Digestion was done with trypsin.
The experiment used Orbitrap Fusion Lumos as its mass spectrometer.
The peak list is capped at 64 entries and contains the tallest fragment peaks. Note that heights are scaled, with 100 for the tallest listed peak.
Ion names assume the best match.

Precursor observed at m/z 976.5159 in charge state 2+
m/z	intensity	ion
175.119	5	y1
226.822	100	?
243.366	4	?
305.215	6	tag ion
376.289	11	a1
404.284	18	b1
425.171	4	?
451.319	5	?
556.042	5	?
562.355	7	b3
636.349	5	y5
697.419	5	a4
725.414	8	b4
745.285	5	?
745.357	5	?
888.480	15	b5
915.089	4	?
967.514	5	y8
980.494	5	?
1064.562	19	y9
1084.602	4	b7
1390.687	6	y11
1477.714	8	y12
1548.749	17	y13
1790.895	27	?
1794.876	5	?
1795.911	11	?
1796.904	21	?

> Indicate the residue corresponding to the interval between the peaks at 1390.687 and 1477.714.
Observed 87.027, residue mass 87.032, matched to serine (S).

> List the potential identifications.
(+304.21)-VASYYPVTMFSQVR (99%)

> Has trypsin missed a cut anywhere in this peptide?
No missed cleavages.

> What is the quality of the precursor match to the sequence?
The deviation from the calculated m/z of 976.5172 is -1.3 ppm.

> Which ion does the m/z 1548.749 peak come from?
The peak at m/z 1548.749 belongs to y13, i.e. the last 13 residues (ASYYPVTMFSQVR), charge 1+.

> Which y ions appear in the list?
y1, y5, y8, y9, y11, y12 and y13.